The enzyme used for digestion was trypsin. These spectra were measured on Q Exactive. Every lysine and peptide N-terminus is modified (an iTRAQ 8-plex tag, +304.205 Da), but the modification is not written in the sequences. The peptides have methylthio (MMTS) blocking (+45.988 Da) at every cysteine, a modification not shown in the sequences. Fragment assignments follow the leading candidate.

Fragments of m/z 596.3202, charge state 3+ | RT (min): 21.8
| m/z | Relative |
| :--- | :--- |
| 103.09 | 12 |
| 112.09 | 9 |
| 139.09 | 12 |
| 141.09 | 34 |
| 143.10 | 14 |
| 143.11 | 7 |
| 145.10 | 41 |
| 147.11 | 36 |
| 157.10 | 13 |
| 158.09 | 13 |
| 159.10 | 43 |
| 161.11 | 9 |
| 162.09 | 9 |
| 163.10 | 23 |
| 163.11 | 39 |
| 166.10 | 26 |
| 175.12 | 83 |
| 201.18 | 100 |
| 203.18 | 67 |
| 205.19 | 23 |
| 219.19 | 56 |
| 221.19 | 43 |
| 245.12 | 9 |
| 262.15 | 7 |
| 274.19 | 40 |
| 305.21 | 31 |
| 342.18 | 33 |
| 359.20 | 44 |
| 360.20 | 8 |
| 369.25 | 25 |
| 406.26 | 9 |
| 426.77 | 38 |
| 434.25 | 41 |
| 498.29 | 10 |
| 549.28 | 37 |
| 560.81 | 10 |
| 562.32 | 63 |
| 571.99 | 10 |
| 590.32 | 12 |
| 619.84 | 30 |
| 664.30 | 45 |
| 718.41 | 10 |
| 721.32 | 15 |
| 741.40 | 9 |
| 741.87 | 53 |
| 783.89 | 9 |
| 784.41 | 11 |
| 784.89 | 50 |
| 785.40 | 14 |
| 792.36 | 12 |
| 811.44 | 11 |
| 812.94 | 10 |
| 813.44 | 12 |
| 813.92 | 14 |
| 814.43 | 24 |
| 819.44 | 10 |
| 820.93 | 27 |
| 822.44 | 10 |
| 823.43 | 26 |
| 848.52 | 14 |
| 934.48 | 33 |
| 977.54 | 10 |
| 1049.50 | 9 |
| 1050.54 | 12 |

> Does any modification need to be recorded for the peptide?
Modifications to report: none.

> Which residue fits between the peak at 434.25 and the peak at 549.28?
A difference of 115.03 is observed; it matches aspartate (D), residue mass 115.03.

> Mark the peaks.
| m/z | ion |
|---|---|
| 112.09 | imm(R-NH3) |
| 158.09 | y1-NH3 |
| 175.12 | y1 |
| 245.12 | y2-NH3 |
| 262.15 | y2 |
| 342.18 | y3-NH3 |
| 359.20 | y3 |
| 406.26 | a1 |
| 434.25 | b1 |
| 498.29 | y6^2 |
| 549.28 | b2 |
| 562.32 | y8^2 |
| 590.32 | p-H2O^3 |
| 619.84 | y9^2 |
| 664.30 | b3 |
| 721.32 | b4 |
| 792.36 | b5 |
| 848.52 | y5 |

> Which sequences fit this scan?
EDDGAFGKPSR (99%)